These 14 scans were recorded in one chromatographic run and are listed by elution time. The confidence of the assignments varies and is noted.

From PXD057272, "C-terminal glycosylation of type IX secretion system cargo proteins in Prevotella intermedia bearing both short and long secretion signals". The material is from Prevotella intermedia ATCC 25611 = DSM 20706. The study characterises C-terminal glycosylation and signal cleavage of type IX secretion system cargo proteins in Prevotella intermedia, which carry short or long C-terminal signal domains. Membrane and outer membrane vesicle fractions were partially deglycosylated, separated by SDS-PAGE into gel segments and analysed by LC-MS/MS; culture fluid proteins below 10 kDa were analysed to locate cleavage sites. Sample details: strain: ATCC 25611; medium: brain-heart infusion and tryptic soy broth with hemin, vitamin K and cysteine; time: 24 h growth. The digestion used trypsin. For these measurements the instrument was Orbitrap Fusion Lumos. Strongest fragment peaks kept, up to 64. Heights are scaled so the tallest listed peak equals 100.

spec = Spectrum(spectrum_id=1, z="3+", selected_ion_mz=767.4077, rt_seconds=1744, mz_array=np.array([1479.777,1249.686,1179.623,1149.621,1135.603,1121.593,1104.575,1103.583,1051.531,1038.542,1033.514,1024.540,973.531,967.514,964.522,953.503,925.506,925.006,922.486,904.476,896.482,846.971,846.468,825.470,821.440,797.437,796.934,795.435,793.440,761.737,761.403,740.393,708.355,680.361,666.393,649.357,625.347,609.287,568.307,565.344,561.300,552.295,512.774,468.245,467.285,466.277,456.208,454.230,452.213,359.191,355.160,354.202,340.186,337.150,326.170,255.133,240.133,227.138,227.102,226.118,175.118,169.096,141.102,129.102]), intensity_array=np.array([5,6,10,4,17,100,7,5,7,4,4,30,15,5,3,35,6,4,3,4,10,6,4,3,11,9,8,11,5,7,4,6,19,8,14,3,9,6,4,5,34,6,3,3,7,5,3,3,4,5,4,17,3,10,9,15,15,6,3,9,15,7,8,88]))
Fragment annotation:
1479.777	y13
740.393	y13^2
796.934	y14^2
708.355	b6
821.440	b7
129.102	y1-18
561.300	b5-18
680.361	a6
793.440	a7
761.403	prec-18^3
761.737	prec-17^3
797.437	y14^2 isotope
Candidates, best first:
* KSYVTELVTSM(diox)INSRLADIK (very low)

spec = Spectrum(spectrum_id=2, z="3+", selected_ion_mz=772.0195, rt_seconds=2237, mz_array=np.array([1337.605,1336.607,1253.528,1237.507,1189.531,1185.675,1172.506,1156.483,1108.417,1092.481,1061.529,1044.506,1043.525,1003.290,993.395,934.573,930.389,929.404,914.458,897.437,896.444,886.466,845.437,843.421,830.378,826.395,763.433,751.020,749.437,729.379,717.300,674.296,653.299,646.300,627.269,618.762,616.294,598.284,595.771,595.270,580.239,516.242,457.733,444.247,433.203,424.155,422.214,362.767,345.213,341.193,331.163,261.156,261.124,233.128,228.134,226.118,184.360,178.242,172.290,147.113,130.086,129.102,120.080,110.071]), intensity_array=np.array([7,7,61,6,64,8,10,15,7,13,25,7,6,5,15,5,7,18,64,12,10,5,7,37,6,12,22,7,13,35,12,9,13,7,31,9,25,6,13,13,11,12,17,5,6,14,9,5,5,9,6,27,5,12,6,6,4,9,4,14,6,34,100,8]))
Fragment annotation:
147.113	y1
261.156	y2
433.203	y4
580.239	y5
717.300	y6
830.378	y7
1156.483	y9
1253.528	y10
627.269	y10^2
331.163	b3
444.247	b4
616.294	b6
729.379	b7
843.421	b8
422.214	b8^2
914.458	b9
457.733	b9^2
1061.529	b10
129.102	y1-18
130.086	y1-17
516.242	y5-64
653.299	y6-64
1092.481	y9-64
1189.531	y10-64
595.270	y10-64^2
618.762	y10-17^2
1336.607	y11-64
598.284	b6-18
826.395	b8-17
896.444	b9-18
897.437	b9-17
1043.525	b10-18
1044.506	b10-17
886.466	a9
228.134	int(LN)
233.128	int(PY-28)
261.124	int(PY)
424.155	int(PYM(diox))
674.296	int(PYM(diox)LH)
110.071	H immonium
120.080	F immonium
595.771	y10-64^2 isotope
1337.605	y11-64 isotope
Candidates, best first:
* KSDLGDLNAFPYM(diox)LHM(ox)GDNK (fairly high)

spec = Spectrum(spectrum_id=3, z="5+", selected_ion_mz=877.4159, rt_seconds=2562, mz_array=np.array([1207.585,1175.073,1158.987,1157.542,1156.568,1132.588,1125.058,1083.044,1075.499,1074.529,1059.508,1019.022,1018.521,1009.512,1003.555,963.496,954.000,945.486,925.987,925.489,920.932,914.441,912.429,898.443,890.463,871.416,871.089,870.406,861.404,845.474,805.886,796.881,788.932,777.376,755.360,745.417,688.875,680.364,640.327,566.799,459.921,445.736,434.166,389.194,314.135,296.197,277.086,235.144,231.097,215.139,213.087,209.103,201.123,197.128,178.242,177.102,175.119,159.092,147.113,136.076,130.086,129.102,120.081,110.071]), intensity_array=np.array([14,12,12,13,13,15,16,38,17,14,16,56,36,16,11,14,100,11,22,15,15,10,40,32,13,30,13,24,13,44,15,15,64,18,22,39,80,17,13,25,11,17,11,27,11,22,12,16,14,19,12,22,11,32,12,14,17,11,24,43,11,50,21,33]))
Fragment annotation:
175.119	y1
688.875	y12^2
745.417	y13^2
788.932	y14^2
845.474	y15^2
925.489	y16^2
954.000	y17^2
1018.521	y18^2
1083.044	y19^2
1156.568	y20^2
209.103	b2
640.327	b6
777.376	b7
389.194	b7^2
890.463	b8
445.736	b8^2
1003.555	b9
1132.588	b10
566.799	b10^2
755.360	b13^2
805.886	b14^2
870.406	b15^2
920.932	b16^2
680.364	y12-17^2
945.486	y17-17^2
1009.512	y18-18^2
1074.529	y19-17^2
796.881	b14-18^2
861.404	b15-18^2
201.123	int(LS)
213.087	int(TE-18)
231.097	int(TE)
277.086	int(M(ox)E)
110.071	H immonium
120.081	F immonium
925.987	y16^2 isotope
1019.022	y18^2 isotope
Candidates, best first:
* HAFINGHILEFDDTETETM(ox)EEGC(cam)LSLPGIHENVTRPTR with an M+1 precursor (high)

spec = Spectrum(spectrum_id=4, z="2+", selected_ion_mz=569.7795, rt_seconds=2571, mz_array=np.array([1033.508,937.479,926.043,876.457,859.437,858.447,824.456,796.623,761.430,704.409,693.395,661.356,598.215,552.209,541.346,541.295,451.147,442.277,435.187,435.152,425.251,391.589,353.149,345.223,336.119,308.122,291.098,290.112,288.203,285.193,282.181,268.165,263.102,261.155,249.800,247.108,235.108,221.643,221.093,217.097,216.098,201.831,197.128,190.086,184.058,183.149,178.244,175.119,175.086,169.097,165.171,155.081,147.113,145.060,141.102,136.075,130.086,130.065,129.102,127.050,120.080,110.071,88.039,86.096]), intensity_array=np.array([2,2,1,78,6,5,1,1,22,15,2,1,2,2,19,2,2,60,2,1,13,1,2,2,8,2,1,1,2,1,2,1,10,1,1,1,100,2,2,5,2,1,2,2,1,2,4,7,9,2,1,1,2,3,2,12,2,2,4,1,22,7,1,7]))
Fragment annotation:
175.119	y1
288.203	y2
345.223	y3
442.277	y4
541.346	y5
704.409	y6
761.430	y7
876.457	y8
263.102	b2
435.152	b4
598.215	b5
425.251	y4-17
859.437	y8-17
88.039	a1
235.108	a2
155.081	int(PG)
197.128	int(VP)
221.093	int(GY)
268.165	int(PGI)
336.119	int(N(deam)GY)
435.187	int(N(deam)GYV)
86.096	L/I immonium
120.080	F immonium
136.075	Y immonium
Candidates, best first:
* DFN(deam)GYVPGIR (high)

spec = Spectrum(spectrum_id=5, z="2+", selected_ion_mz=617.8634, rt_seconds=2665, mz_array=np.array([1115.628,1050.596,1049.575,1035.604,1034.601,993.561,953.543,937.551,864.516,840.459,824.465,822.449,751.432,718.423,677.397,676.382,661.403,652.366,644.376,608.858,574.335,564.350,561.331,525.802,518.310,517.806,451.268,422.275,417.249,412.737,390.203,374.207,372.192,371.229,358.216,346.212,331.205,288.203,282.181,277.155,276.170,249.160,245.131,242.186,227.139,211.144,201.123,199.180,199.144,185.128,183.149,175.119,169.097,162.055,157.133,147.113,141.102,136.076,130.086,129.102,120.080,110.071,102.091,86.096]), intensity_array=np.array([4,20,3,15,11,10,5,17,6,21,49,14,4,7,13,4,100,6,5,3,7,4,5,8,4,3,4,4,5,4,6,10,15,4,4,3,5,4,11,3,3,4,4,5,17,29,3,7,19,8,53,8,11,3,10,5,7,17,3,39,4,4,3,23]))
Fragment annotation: no ion series assigned
Candidates, best first: unassigned

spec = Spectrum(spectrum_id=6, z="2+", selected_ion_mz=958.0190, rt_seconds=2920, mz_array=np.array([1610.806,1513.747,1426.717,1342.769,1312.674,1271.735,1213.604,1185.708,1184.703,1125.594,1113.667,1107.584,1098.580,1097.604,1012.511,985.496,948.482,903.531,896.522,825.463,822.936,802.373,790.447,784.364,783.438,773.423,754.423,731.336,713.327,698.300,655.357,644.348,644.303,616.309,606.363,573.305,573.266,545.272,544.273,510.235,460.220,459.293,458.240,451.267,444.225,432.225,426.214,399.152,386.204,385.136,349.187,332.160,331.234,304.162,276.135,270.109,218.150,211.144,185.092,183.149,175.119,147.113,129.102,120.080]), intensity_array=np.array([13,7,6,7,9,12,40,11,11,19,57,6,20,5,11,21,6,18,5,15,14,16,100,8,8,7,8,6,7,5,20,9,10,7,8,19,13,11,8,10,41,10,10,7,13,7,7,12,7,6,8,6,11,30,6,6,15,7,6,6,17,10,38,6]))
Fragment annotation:
147.113	y1
218.150	y2
331.234	y3
459.293	y4
606.363	y5
790.447	y7
903.531	y8
1113.667	y10
1184.703	y11
1271.735	y12
1342.769	y13
444.225	b4
573.266	b5
644.303	b6
731.336	b7
802.373	b8
1012.511	b10
1125.594	b11
129.102	y1-18
773.423	y7-17
426.214	b4-18
713.327	b7-18
784.364	b8-18
1107.584	b11-18
545.272	a5
616.309	a6
1097.604	a11
183.149	int(PI-28)
185.092	int(PS)
211.144	int(PI)
276.135	int(FQ)
332.160	int(PSF)
386.204	int(KGEA)
460.220	int(PSFQ)
573.305	int(PSFQI)
120.080	F immonium
1185.708	y11 isotope
Candidates, best first:
* (pyro)-EFKGEASAPIIPSFQIAK (medium)

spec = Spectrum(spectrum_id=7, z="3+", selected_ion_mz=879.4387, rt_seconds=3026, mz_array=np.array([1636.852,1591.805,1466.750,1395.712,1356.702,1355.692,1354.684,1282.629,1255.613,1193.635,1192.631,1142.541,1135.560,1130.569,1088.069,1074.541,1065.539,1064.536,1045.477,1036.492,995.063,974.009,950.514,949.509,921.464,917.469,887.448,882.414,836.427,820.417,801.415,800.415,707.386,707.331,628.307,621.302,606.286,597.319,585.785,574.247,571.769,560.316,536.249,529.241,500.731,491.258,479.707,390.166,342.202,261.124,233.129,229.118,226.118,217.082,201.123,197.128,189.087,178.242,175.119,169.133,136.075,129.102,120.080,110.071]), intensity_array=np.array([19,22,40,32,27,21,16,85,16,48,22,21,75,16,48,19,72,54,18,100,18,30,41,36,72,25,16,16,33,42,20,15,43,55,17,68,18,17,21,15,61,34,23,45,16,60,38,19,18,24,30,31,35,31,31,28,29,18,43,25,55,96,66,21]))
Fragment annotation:
175.119	y1
491.258	y4
606.286	y5
707.331	y6
820.417	y7
921.464	y8
1036.492	y9
1135.560	y10
1282.629	y11
1395.712	y12
1466.750	y13
1636.852	y15
1074.541	y20^2
197.128	b2
500.731	b9^2
529.241	b10^2
585.785	b11^2
621.302	b12^2
1354.684	b13
1065.539	y20-18^2
169.133	a2
189.087	int(DT-28)
217.082	int(DT)
233.129	int(PY-28)
261.124	int(PY)
390.166	int(PYE)
110.071	H immonium
120.080	F immonium
136.075	Y immonium
1355.692	b13 isotope
1356.702	b13 2nd isotope
Candidates, best first:
* VPYEGYGPHGIAIFVDTLTDNTTR (high)

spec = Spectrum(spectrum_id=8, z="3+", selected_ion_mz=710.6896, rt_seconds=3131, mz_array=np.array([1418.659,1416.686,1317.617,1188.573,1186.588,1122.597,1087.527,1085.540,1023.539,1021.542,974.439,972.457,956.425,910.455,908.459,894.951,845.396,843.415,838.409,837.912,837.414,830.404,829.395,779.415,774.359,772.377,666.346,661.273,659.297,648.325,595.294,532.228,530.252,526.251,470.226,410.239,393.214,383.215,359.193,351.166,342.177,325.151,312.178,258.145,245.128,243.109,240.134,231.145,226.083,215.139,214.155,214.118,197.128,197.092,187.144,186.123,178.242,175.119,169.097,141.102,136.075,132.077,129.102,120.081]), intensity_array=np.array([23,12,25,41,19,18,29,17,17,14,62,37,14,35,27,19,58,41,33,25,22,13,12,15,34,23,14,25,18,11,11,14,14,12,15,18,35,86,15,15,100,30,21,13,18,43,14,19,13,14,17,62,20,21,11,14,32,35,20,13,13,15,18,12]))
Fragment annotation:
175.119	y1
312.178	y2
383.215	y3
661.273	y5
774.359	y6
845.396	y7
974.439	y8
1087.527	y9
1188.573	y10
1317.617	y11
1418.659	y12
838.409	y15^2
894.951	y16^2
214.118	b2
342.177	b3
956.425	y8-18
829.395	y15-18^2
197.092	b2-17
325.151	b3-17
186.123	a2
187.144	int(LT-28)
197.128	int(LT-18)
215.139	int(LT)
240.134	int(IGS-18)
243.109	int(NQ)
258.145	int(IGS)
359.193	int(GSLT)
Candidates, best first:
* VNQIGSLTETLEAIDM(diox)AHR (fairly high)

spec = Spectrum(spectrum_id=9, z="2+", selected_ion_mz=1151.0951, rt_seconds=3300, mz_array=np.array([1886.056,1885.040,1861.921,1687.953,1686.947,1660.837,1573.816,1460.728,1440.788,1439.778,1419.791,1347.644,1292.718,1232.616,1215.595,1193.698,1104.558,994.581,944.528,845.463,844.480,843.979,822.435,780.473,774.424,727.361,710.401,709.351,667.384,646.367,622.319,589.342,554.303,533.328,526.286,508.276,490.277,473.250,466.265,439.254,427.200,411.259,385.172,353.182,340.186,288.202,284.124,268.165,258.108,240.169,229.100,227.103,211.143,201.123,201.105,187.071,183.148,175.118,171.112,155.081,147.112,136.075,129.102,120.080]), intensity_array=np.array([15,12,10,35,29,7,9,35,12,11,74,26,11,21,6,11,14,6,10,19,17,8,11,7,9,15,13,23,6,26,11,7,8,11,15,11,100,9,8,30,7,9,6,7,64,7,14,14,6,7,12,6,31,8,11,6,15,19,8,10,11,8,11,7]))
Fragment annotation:
147.112	y1
533.328	y5
1292.718	y12
1439.778	y13
201.123	b2
129.102	y1-18
120.080	F immonium
1440.788	y13 isotope
Candidates, best first:
* ISMSAEQ(deam)IFGNAKEFISTVVK with an M+1 precursor (medium)

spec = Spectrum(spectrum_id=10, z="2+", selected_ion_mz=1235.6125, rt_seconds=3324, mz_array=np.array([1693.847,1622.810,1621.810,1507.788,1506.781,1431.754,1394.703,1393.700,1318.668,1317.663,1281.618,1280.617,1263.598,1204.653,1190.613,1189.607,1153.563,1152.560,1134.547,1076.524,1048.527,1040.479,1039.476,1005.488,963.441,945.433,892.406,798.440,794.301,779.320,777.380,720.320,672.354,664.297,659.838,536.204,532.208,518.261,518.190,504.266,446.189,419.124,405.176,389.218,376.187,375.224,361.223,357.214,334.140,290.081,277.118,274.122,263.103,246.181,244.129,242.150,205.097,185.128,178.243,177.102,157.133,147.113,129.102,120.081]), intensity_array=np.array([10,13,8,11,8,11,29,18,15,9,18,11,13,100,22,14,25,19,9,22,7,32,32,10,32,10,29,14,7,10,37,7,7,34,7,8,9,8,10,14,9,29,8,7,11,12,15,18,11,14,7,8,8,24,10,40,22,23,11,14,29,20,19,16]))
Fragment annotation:
147.113	y1
246.181	y2
375.224	y3
504.266	y4
664.297	y5
777.380	y6
892.406	y7
1039.476	y8
1152.560	y9
1280.617	y10
1393.700	y11
1506.781	y12
1621.810	y13
185.128	b2
242.150	b3
389.218	b4
518.261	b5
720.320	b7
963.441	b9
1076.524	b10
1189.607	b11
1317.663	b12
129.102	y1-18
357.214	y3-18
1134.547	y9-18
1263.598	y10-17
945.433	b9-18
157.133	a2
361.223	a4
1048.527	a10
177.102	int(GF-28)
205.097	int(GF)
244.129	int(DK)
263.103	int(FD)
274.122	int(LC(cam))
277.118	int(FE)
290.081	int(C(cam)E)
334.140	int(GFE)
376.187	int(IFD)
419.124	int(C(cam)EE)
446.189	int(SDKD)
518.190	int(DLC(cam)E)
532.208	int(LC(cam)EE)
120.081	F immonium
1040.479	y8 isotope
1153.563	y9 isotope
1190.613	b11 isotope
1281.618	y10 isotope
1318.668	b12 isotope
1394.703	y11 isotope
1507.788	y12 isotope
1622.810	y13 isotope
Candidates, best first:
* AIGFESDKDILQIFDLC(cam)EEVK with an M+1 precursor (fairly high)

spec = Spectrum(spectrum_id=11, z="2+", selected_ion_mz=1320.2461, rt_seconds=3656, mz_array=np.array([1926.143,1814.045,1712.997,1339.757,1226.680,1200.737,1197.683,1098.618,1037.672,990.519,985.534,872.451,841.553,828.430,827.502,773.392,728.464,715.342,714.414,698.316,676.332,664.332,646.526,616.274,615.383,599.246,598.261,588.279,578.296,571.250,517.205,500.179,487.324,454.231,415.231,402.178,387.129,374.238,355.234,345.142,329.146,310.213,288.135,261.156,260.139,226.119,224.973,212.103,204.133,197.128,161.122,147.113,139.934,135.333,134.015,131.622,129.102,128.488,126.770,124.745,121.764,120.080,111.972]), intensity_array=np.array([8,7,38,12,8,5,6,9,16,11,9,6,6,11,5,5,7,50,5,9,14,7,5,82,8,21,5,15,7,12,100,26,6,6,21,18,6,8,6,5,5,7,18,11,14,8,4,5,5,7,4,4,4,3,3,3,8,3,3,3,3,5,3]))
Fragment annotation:
147.113	y1
261.156	y2
374.238	y3
487.324	y4
615.383	y5
728.464	y6
841.553	y7
1037.672	y9
1200.737	y10
1712.997	y15
288.135	b2
402.178	b3
517.205	b4
616.274	b5
715.342	b6
828.430	b7
129.102	y1-18
500.179	b4-17
598.261	b5-18
599.246	b5-17
698.316	b6-17
260.139	a2
588.279	a5
197.128	int(VP)
310.213	int(IVP)
329.146	int(NDV)
355.234	int(LLQ)
676.332	int(PSKAEY)
120.080	F immonium
Candidates, best first:
* (+26)-NFNDVVIVPSKAEYPVLLQLLNK (fairly high)

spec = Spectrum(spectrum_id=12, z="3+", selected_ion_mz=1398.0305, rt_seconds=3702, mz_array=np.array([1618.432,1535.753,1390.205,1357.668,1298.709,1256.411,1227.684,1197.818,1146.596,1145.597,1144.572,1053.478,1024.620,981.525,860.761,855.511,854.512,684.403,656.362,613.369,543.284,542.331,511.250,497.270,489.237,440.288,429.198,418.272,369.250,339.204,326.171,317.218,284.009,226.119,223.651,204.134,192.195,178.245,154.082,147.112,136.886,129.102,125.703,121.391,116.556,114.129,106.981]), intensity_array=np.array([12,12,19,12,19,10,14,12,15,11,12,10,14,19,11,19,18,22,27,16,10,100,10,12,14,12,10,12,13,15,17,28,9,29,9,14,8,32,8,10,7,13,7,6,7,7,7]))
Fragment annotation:
147.112	y1
204.134	y2
317.218	y3
542.331	y5
613.369	y6
684.403	y7
854.512	y9
1024.620	y11
543.284	b5
656.362	b6
981.525	b9
129.102	y1-18
326.171	int(DIP)
339.204	int(PQI)
429.198	int(AEDI)
489.237	int(PLDY)
855.511	y9 isotope
Candidates, best first:
* KVAEDIPLDYPDLQQLIADM(ox)FETC(cam)AASDGIGLAAPQIGK with an M+2 precursor (fairly high)
* KVAEDIPLDYP(ox)DLQQLIADMFETC(cam)AASDGIGLAAPQIGK with an M+2 precursor (very low)
Localization is not certain.

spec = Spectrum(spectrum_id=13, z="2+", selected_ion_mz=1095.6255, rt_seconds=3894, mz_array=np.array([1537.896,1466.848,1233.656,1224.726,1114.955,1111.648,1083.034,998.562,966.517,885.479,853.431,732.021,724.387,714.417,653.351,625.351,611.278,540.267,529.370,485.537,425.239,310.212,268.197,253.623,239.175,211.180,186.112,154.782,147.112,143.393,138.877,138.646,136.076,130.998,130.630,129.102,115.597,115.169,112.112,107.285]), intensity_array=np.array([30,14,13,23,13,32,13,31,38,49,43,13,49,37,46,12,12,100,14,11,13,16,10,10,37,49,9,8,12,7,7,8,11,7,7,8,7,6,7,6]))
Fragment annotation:
147.112	y1
714.417	y6
885.479	y8
998.562	y9
1111.648	y10
1224.726	y11
1466.848	y13
1537.896	y14
239.175	b2
310.212	b3
425.239	b4
540.267	b5
653.351	b6
724.387	b7
853.431	b8
966.517	b9
129.102	y1-18
211.180	a2
625.351	a6
Candidates, best first:
* (+26)-VLADDIAELILIGNPDNIKK (fairly high)

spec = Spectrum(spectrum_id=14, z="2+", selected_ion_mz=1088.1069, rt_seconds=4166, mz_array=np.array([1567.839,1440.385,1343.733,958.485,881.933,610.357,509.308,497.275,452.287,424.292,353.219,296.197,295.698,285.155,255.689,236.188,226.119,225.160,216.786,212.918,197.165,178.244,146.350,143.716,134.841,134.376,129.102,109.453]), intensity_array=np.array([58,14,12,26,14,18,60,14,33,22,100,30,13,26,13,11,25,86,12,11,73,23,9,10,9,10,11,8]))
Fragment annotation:
958.485	y8
1567.839	y14
225.160	b2
296.197	b3
353.219	b4
452.287	b5
509.308	b6
129.102	y1-18
197.165	a2
424.292	a5
226.119	int(PQ)
285.155	int(AGVG)
497.275	int(PQLSA)
610.357	int(PQLSAI)
Candidates, best first:
* (+26)-VVAGVGVPQLSAIYDVYSALK (low)